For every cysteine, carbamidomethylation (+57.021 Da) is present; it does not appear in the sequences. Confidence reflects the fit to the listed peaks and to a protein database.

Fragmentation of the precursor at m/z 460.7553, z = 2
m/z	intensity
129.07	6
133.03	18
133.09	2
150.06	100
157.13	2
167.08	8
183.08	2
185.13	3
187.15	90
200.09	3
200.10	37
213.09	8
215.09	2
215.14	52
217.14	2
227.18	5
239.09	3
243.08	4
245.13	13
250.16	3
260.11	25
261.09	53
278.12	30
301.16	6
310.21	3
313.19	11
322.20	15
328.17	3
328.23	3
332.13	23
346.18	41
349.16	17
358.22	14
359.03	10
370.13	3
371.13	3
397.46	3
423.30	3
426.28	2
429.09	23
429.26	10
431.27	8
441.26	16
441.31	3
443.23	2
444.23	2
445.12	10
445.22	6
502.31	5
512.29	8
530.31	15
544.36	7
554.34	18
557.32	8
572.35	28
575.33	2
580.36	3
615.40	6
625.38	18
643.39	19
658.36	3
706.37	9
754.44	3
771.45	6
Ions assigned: 150.06 is y1 +M; 278.12 is y2 +Q; 349.16 is y3 +A; 575.33 is y5 +LL; 706.37 is y6 +M; 215.14 is b2 +TL; 346.18 is b3 +M; 572.35 is b5 +LL; 643.39 is b6 +A; 771.45 is b7 +Q; 260.11 is y2-H2O; 261.09 is y2-NH3; 332.13 is y3-NH3; 444.23 is y4-H2O; 445.22 is y4-NH3; 328.17 is b3-H2O; 441.26 is b4-H2O; 554.34 is b5-H2O; 625.38 is b6-H2O; 187.15 is a2; 544.36 is a5; 615.40 is a6; 157.13 is internal LA-CO; 185.13 is internal LA; 200.10 is internal AQ; 217.14 is internal LM-CO; 227.18 is internal LL; 245.13 is internal LM; 313.19 is internal LAQ; 358.22 is internal LML; 429.26 is internal MLLA
Sequence: TLMLLAQM [very strong, 98%]
Modifications: none | Monoisotopic mass: 919.4871 Da | Precursor mass error: +9.7 ppm | Residues the ladder does not order: T1-L2

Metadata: Species of origin: Homo sapiens. The experiment used HCD for fragmentation.